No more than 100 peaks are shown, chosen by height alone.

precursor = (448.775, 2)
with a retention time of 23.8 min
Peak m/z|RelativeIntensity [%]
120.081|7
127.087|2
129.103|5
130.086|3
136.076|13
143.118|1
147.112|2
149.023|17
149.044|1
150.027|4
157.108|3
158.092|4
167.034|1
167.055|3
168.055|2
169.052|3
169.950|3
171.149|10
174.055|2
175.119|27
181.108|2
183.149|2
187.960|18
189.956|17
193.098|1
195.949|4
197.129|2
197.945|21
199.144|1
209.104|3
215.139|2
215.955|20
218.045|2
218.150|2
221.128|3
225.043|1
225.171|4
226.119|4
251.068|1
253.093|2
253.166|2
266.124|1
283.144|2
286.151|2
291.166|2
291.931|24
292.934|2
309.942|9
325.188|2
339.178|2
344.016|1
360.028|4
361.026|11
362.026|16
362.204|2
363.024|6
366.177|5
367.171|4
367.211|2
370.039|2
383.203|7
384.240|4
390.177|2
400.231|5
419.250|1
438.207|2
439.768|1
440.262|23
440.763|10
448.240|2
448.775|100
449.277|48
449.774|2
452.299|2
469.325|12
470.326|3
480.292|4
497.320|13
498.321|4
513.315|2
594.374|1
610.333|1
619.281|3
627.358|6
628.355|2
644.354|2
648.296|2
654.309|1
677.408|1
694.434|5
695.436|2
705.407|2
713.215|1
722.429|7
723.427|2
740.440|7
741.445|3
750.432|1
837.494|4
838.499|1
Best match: RLNIPQR [0.99]
Chemical formula: C38H69N15O10; Share of listed intensity explained: 51%; Backbone bonds with an ion: 6 of 6; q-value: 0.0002; Protein's organism: Salpingoeca rosetta; Precursor neutral mass: 895.535 Da; Order not shown by the fragments: none
Peaks accounted for:
| m/z | ion |
|---|---|
| 448.775 | prec^2+ |
| 449.277 | prec^2+ M+1 |
| 175.119 | y1 |
| 440.262 | prec-17^2+ |
| 497.320 | b4 |
| 469.325 | a4 |
| 440.763 | prec-17^2+ M+1 |
| 383.203 | y3-17 |
| 740.440 | y6 |
| 722.429 | b6 |
| 627.358 | y5 |
| 694.434 | a6 |
| 400.231 | y3 |
| 384.240 | b3 |
| 158.092 | y1-17 |
| 480.292 | b4-17 |
| 498.321 | b4 M+1 |
| 741.445 | y6 M+1 |
| 470.326 | a4 M+1 |
| 157.108 | y1-18 |
| 449.774 | prec^2+ M+2 |
| 286.151 | y2-17 |
| 513.315 | y4 |
| 723.427 | b6 M+1 |
| 253.166 | b2-17 |
| 367.211 | b3-17 |
| 325.188 | int NIP |
| 695.436 | a6 M+1 |
| 628.355 | y5 M+1 |
| 705.407 | b6-17 |
| 610.333 | y5-17 |
| 439.768 | prec-18^2+ |
| 594.374 | b5 |

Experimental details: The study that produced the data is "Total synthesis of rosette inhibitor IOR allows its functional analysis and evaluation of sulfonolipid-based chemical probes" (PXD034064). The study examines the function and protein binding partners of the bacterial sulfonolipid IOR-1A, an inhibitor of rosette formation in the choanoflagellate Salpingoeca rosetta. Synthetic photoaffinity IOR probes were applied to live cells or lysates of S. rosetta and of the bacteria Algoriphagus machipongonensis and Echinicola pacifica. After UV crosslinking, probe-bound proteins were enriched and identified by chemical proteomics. Proteins were proteolysed with trypsin.